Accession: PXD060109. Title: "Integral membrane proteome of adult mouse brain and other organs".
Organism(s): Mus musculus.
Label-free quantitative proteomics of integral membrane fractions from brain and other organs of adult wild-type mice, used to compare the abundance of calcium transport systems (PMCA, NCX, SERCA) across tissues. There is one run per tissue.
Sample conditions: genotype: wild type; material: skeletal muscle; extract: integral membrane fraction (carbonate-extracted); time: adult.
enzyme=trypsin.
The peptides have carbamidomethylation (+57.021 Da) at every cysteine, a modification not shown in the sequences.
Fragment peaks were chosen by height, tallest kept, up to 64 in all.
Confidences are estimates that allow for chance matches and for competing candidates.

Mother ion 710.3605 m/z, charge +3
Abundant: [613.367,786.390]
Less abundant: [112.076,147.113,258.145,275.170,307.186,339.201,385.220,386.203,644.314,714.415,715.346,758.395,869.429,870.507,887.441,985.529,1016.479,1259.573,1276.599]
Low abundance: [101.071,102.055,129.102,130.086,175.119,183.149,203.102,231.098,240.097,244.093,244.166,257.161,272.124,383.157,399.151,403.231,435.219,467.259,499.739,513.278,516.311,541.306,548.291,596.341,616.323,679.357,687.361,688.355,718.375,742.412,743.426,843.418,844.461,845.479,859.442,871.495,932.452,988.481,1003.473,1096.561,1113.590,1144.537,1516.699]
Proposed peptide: IRDQMAATEQDK[+27.9949]TPLQQK (confidence 0.90)
PTMs: formylation on K12; Chemical formula: C88H149N27O32S; Calculated mass: 2128.0583 Da; Error: +0.7 ppm; Matched intensity: 81%; Cleavages seen: 15 of 17; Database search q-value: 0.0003; Source protein: Sarcoplasmic/endoplasmic reticulum calcium ATPase 1 (Atp2a1, Q8R429); Position in protein: 235-252; Species: Mus musculus; Measured neutral mass: 2128.060 Da; Residues the ladder does not order: I1-D3
Peak identities:
| m/z | ion |
|---|---|
| 101.071 | imm(Q) |
| 102.055 | imm(E) |
| 129.102 | y1-H2O |
| 130.086 | y1-NH3 |
| 147.113 | y1 |
| 203.102 | internal TE-CO |
| 231.098 | internal TE |
| 244.093 | internal DQ |
| 257.161 | y2-H2O |
| 258.145 | y2-NH3 |
| 272.124 | internal DK[+27.9949] |
| 275.170 | y2 |
| 307.186 | y5^2 |
| 339.201 | internal PLQ |
| 385.220 | b3 |
| 386.203 | y3-NH3 |
| 403.231 | y3 |
| 435.219 | b8-H2O^2 |
| 467.259 | internal PLQQ |
| 499.739 | b9-H2O^2 |
| 513.278 | b4 |
| 516.311 | y4 |
| 548.291 | y9-H2O^2 |
| 596.341 | y5-NH3 |
| 613.367 | y5 |
| 616.323 | a5 |
| 644.314 | b5 |
| 687.361 | a6 |
| 714.415 | y6 |
| 715.346 | b6 |
| 758.395 | a7 |
| 786.390 | b7 |
| 859.442 | a8 |
| 869.429 | b8-H2O |
| 870.507 | y7 |
| 887.441 | b8 |
| 985.529 | y8 |
| 988.481 | a9 |
| 1016.479 | b9 |
| 1096.561 | y9-NH3 |
| 1113.590 | y9 |
| 1144.537 | b10 |
| 1259.573 | b11 |
| 1516.699 | b13 |